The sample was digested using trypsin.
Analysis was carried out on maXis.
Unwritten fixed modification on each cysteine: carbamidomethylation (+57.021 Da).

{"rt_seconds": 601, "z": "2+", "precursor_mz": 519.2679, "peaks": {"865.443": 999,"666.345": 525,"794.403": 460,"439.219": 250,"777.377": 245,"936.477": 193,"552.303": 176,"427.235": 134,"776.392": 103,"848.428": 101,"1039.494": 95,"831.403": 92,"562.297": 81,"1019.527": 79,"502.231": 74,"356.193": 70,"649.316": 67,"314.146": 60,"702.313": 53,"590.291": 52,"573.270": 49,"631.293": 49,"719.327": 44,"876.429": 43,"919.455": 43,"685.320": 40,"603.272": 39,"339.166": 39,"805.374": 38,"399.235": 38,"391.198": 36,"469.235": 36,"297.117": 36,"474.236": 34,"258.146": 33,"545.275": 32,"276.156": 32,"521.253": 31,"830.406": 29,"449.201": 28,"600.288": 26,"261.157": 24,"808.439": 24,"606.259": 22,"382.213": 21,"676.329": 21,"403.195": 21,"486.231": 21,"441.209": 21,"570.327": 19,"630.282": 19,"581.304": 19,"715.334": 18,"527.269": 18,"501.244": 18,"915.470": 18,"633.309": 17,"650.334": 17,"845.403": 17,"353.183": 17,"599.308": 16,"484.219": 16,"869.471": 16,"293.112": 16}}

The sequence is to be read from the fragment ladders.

Charge 2+ and m/z 519.2679 put the neutral mass of the precursor at 1036.521 Da.

Start at 19.018 (water plus a proton) and follow the y series from the C-terminus:
y2 276.156: +257.138 = a mass that would fit E + K, or R + T
y3 439.219: +163.063 = Y
y4 552.303: +113.084 = L/I
y5 666.345: +114.042 = N
y6 794.403: +128.058 = Q
y7 865.443: +71.040 = A
y8 936.477: +71.034 = A
Spacing between the final y ion and MH+: 101.05 = T

Together the steps give TAAQNLY[257.138 Da], with each open stretch written as its mass. Leu and Ile weigh the same, so both are written L.

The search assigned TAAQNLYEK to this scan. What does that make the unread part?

257.138 = EK (calculated 257.138)
Peptide mass: 1036.519 Da (calculated).

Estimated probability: 99%
Peak assignments: 258.15 = y2-H2O; 276.16 = y2; 293.11 = int(YE); 314.15 = int(AQN); 356.19 = int(QNL); 391.20 = int(NLY); 439.22 = y3; 486.23 = b5; 552.30 = y4; 581.30 = b6-H2O; 649.32 = y5-NH3; 666.35 = y5; 776.39 = y6-H2O; 777.38 = y6-NH3; 794.40 = y6; 865.44 = y7; 919.46 = y8-NH3; 936.48 = y8